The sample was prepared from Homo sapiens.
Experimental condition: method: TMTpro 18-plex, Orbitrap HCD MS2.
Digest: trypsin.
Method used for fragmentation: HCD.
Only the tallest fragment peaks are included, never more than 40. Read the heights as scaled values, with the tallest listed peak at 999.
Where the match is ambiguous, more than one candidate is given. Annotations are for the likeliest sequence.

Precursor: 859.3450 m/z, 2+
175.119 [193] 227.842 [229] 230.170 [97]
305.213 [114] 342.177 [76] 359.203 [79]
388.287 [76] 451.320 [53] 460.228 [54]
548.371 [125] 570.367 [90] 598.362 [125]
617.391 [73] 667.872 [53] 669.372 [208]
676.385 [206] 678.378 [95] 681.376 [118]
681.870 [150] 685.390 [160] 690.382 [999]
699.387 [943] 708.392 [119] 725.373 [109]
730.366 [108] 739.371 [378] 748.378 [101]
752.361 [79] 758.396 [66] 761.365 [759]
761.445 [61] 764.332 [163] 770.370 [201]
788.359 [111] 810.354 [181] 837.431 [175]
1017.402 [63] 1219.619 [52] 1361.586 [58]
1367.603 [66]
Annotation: 175.119 y1; 305.213 cleaved tag; 342.177 y3-NH3; 359.203 y3; 764.332 y7; 810.354 p-H3PO4++
Ranked matches: {"[TMTpro]-T[Phospho]VSS[Phospho]DGC[Carbamidomethyl]STPSR": "less likely, 35%", "[TMTpro]-TVS[Phospho]S[Phospho]DGC[Carbamidomethyl]STPSR": "less likely, 30%", "[TMTpro]-T[Phospho]VS[Phospho]SDGC[Carbamidomethyl]STPSR": "less likely, 20%"}
Protein: TP53-binding protein 1 (TP53BP1, Q12888)
Organism: Homo sapiens
Measured neutral mass: 1716.675 Da